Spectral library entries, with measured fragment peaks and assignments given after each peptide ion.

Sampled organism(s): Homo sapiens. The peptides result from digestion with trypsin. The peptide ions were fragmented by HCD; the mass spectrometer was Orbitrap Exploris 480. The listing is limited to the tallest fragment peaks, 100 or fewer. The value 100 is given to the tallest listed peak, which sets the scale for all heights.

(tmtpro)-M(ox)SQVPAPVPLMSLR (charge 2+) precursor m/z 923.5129
110.071	26	?
112.087	5	immonium R-NH3
115.087	5	?
136.076	11	?
141.102	4	?
152.057	4	?
158.092	8	y_1-NH3
169.097	13	?
169.134	10	?
175.119	46	y_1
183.149	15	?
197.129	8	?
205.032	5	?
211.144	13	?
212.103	4	?
213.088	4	?
216.098	5	?
230.170	27	?
232.177	6	?
233.180	13	?
240.098	4	?
266.151	6	int PAP
276.216	14	?
288.204	5	y_2
305.215	25	intact tag
323.226	5	?
337.224	6	?
342.185	8	int PLM
358.209	4	y_3-NH3
360.257	8	?
365.218	15	int VPAP
388.252	17	?
388.288	7	?
392.246	4	?
404.282	6	?
407.265	4	int PVPL
411.205	5	?
421.274	8	?
429.217	7	int PLMS
447.289	4	?
449.268	4	?
451.320	13	?
452.250	11	b_1
475.241	12	?
475.284	9	b_2-CH4SO
476.328	5	?
489.250	5	y_4-NH3
492.310	5	?
522.357	4	?
562.351	17	?
575.348	17	?
585.333	9	?
603.342	48	b_3-CH4SO
639.345	7	a_3
667.340	24	b_3
674.416	14	?
675.436	12	?
699.386	19	y_6-NH3
702.411	33	b_4-CH4SO
716.413	22	y_6
738.415	9	a_4
766.407	15	b_4
804.480	9	?
870.501	12	b_6-CH4SO
877.462	6	?
891.517	22	p-CH4SO 2+
895.511	5	y_8-NH3
910.518	6	?
912.534	20	y_8
976.527	4	?
983.575	10	y_9
1063.600	9	y_10-NH3
1066.620	5	b_8-CH4SO
1078.609	6	?
1080.623	100	y_10
1105.570	5	?
1152.479	4	?
1179.692	18	y_11
1290.733	5	y_12-NH3
1307.748	11	y_12
1308.744	12	y_12 iso1
1362.762	4	?
1394.785	21	y_13
1402.755	11	?
1477.828	5	?
1550.854	4	?
1552.869	6	?
1603.870	4	?
1604.868	9	?
1607.878	7	?
1609.887	9	?
1620.895	15	?
1621.892	39	?
1622.894	47	?
1624.903	37	?
1625.907	42	?
1626.910	55	?
1627.910	60	?
1653.902	4	b_13-H2O
1686.904	4	?
P(correct): 0.99

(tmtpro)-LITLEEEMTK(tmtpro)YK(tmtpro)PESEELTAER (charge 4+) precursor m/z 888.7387
112.087	9	immonium R-NH3
116.071	6	?
120.081	67	?
136.076	90	immonium Y
158.092	8	y_1-NH3
167.082	12	?
175.119	70	y_1
183.149	8	?
184.108	12	?
185.092	10	?
195.077	7	?
199.071	9	?
212.103	40	?
213.087	15	?
217.082	13	?
230.114	12	y_4-NH3 2+
230.170	48	?
232.177	9	?
233.093	7	?
233.129	12	?
233.181	23	?
241.082	10	?
245.077	7	?
251.103	6	?
258.109	8	?
259.093	11	?
265.118	7	?
272.124	6	?
274.690	12	?
279.098	9	?
297.156	15	?
305.215	57	intact tag
314.151	8	?
327.131	11	?
331.220	26	?
348.257	8	?
359.172	11	?
362.135	6	int EMT
376.151	29	?
376.252	47	?
388.288	34	?
390.304	12	a_1
393.278	9	?
404.283	7	?
418.299	40	b_1
436.254	12	?
446.247	7	?
451.320	54	?
476.247	6	y_4
476.317	8	?
481.241	8	?
485.240	8	?
491.294	11	?
504.310	100	?
531.383	20	b_2
548.373	97	?
549.339	8	?
552.368	29	?
562.352	6	?
564.404	12	?
589.331	10	y_5
602.328	7	?
606.321	34	?
614.421	6	b_3-H2O
621.335	19	?
632.431	19	b_3
661.457	8	?
663.400	18	?
693.448	6	?
700.323	25	?
718.370	9	y_6
732.323	14	?
734.420	24	?
736.427	9	?
745.514	9	b_4
753.391	16	?
758.397	7	?
762.505	46	?
764.427	10	?
764.486	6	?
791.440	35	?
868.416	47	?
874.556	14	b_5
879.453	42	?
904.524	21	?
934.446	19	y_8
947.583	6	?
954.914	7	?
961.548	11	?
969.467	13	?
1003.598	8	b_6
1036.563	13	?
1075.595	8	?
1097.518	11	?
1131.603	9	?
1160.543	68	y_10
1226.571	8	?
1355.608	11	?
1592.853	7	y_11
1619.848	8	?
P(correct): 0.99

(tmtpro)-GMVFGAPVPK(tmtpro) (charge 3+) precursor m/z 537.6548
110.071	19	?
115.087	2	?
116.071	1	?
117.066	2	?
120.081	88	immonium F
136.076	10	?
141.102	6	int AP-CO
145.061	3	?
155.082	3	?
158.093	2	?
159.092	2	?
169.097	7	int AP
169.134	48	int PV-CO
173.129	3	?
173.150	2	?
175.119	6	?
177.103	3	int FG-CO
178.166	2	?
183.150	2	?
185.165	2	?
186.124	3	?
194.648	2	?
197.129	13	int PV
201.124	2	?
205.097	8	int FG
209.092	2	?
212.103	2	?
226.082	5	?
226.119	3	int GAP
226.661	2	?
226.669	2	?
230.170	25	?
232.177	6	?
233.180	11	?
244.093	2	?
268.165	2	int APV
274.690	27	y_2 2+
280.129	2	?
296.677	2	?
304.212	2	?
305.215	33	intact tag
309.693	2	?
319.210	1	?
323.225	5	?
348.257	5	?
362.236	11	b_1
370.211	3	?
376.252	30	?
388.288	22	?
390.303	2	?
392.248	3	?
404.283	2	?
405.315	2	?
406.263	2	?
418.299	11	?
424.289	3	?
450.318	3	?
451.320	45	y_1
452.283	3	?
461.304	3	?
461.341	4	?
465.281	9	a_2
475.320	2	?
489.335	28	?
492.276	2	?
493.246	2	?
493.277	42	b_2
504.311	2	?
520.341	2	?
522.357	8	?
532.342	2	?
547.370	7	?
548.373	100	y_2
549.339	6	?
564.350	9	a_3
564.401	3	?
577.360	5	?
579.378	13	?
590.384	4	?
591.341	3	?
592.345	65	b_3
618.378	39	?
620.376	7	?
647.439	2	y_3
662.452	2	?
665.410	2	?
666.411	28	?
704.426	8	?
711.418	3	a_4
731.418	2	?
732.421	74	?
739.414	10	b_4
744.494	3	y_4
779.495	7	?
795.433	2	?
796.434	42	b_5
803.494	5	?
831.490	16	?
839.477	11	a_6
867.471	23	b_6
P(correct): 0.99